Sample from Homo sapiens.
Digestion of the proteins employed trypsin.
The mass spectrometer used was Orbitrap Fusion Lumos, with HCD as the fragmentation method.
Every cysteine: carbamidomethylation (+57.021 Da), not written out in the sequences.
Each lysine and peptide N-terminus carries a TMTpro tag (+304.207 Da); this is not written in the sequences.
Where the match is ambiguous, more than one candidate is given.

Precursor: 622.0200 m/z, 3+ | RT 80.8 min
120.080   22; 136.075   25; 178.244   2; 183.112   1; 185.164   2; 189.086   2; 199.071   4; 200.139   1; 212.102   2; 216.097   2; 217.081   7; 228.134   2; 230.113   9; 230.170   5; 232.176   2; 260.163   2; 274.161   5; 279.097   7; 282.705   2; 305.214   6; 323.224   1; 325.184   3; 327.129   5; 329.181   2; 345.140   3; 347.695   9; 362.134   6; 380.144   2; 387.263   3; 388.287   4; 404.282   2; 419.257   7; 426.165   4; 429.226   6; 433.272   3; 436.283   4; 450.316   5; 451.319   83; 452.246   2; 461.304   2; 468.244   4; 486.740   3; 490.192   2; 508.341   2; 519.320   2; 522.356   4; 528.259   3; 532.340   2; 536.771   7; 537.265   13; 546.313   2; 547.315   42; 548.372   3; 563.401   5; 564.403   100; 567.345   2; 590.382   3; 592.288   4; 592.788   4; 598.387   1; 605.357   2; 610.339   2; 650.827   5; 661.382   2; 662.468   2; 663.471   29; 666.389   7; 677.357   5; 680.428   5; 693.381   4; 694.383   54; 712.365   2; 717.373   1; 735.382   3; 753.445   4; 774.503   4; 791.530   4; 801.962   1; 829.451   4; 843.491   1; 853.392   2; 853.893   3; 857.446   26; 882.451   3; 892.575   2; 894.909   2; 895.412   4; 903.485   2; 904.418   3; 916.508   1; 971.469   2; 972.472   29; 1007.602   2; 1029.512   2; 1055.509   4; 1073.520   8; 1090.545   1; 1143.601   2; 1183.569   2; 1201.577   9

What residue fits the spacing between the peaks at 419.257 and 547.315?
Gap 128.058: glutamine (Q), residue mass 128.059.

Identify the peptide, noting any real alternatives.
NQFYDTQVIK, probability 99%

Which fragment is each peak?
564.403: y2, 451.319: y1, 694.383: b3, 547.315: b2, 663.471: y3, 972.472: b5, 857.446: b4, 136.075: imm. Y, 120.080: imm. F, 230.113: internal TQ, 1201.577: b7, 1073.520: b6, 279.097: internal YD, 419.257: b1, 217.081: internal DT, 666.389: a3, 362.134: internal YDT-H2O, 305.214: cleaved tag, 327.129: internal DTQ-H2O, 677.357: b3-NH3, 1055.509: b6-H2O, 791.530: y4, 829.451: a4, 426.165: internal FYD, 774.503: y4-NH3, 199.071: internal DT-H2O, 345.140: internal DTQ, 189.086: internal DT-CO, 519.320: a2, 380.144: internal YDT, 212.102: internal TQ-H2O, 1183.569: b7-H2O, 1007.602: y6, 892.575: y5, 228.134: internal QV, 282.705: y2²⁺, 329.181: internal TQV, 200.139: internal QV-CO

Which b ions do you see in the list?
b1, b2, b3, b4, b5, b6 and b7.

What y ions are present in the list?
y1, y2, y3, y4, y5 and y6.